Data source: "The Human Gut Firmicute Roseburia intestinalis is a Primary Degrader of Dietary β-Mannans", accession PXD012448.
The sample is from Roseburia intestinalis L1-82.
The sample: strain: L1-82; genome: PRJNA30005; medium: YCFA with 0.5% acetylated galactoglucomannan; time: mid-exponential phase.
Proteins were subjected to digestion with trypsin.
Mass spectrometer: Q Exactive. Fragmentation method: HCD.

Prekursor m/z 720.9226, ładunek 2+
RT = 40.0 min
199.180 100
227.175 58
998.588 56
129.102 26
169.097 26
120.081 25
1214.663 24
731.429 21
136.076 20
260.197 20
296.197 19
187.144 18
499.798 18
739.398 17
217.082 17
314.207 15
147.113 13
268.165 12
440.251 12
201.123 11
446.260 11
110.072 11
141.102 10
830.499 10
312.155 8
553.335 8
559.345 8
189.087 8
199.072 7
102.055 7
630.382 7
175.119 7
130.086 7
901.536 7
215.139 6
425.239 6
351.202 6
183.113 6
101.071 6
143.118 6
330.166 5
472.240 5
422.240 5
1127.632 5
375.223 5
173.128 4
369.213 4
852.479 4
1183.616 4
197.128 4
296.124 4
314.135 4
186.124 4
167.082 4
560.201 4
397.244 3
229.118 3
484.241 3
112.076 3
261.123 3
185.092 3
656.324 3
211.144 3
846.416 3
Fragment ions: 147.113 y1 | 260.197 y2 | 375.223 y3 | 446.260 y4 | 559.345 y5 | 630.382 y6 | 731.429 y7 | 830.499 y8 | 901.536 y9 | 998.588 y10 | 499.798 y10 2+ | 1127.632 y11 | 1214.663 y12 | 227.175 b2 | 314.207 b3 | 129.102 y1-H2O | 130.086 y1-NH3 | 296.197 b3-H2O | 425.239 b4-H2O | 199.180 a2 | 141.102 internal-PA-CO | 169.097 internal-PA | 173.128 internal-LS-CO | 183.113 internal-LS-H2O | 189.087 internal-SE-CO | 199.072 internal-SE-H2O | 201.123 internal-LS | 217.082 internal-SE | 229.118 internal-DI | 268.165 internal-PAV | 296.124 internal-SEP-H2O | 312.155 internal-LSE-H2O | 314.135 internal-SEP | 330.166 internal-LSE | 369.213 internal-PAVT | 440.251 internal-PAVTA | 553.335 internal-PAVTAI | 102.055 Imm-E
Sequence: ILSEPAVTAIADIK (99%)
Modified residues: none; Molecular formula: C65H113N15O21; Theoretical neutral mass: 1439.8235 Da; Backbone bonds with an ion: 12 of 13; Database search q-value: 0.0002; Protein's organism: Roseburia intestinalis; Residues the ladder does not order: none